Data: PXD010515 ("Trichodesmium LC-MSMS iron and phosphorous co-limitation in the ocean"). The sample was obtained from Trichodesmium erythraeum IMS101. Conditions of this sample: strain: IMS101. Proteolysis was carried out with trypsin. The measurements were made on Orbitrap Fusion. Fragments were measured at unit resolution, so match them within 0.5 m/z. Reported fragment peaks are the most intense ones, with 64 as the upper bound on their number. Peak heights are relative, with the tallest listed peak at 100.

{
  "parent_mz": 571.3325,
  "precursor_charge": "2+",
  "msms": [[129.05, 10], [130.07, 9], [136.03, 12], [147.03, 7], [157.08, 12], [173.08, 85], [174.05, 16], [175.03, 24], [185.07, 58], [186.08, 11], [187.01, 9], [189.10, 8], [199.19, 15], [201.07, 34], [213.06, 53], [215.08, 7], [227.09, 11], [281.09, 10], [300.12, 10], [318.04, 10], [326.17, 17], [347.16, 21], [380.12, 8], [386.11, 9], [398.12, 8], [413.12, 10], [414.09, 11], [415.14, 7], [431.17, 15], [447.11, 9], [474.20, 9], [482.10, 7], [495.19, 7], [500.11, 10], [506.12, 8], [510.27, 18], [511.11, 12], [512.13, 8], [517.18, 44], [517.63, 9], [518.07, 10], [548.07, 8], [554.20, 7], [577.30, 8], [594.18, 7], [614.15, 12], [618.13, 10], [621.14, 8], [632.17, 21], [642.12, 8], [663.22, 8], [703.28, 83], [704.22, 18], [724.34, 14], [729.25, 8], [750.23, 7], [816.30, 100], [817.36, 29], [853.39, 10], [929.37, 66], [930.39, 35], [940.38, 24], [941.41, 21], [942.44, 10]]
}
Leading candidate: LVIIADNLDR (prob. 99%)
Chemical formula: C50H88N14O16; Theoretical neutral mass: 1140.6503 Da; Matched intensity: 49%; Source protein: Uncharacterized protein (Tery_3997, Q10XK4); Protein's organism: Trichodesmium erythraeum; Precursor neutral mass: 1140.650 Da; Residues whose order the peaks leave open: L1-V2, N7-D9
Fragment annotation:
| m/z | ion |
|---|---|
| 175.03 | y1 |
| 517.18 | y4 |
| 632.17 | y5 |
| 703.28 | y6 |
| 816.30 | y7 |
| 929.37 | y8 |
| 213.06 | b2 |
| 326.17 | b3 |
| 510.27 | b5 |
| 157.08 | y1-18 |
| 386.11 | y3-17 |
| 185.07 | a2 |
| 704.22 | y6+i |
| 817.36 | y7+i |
| 930.39 | y8+i |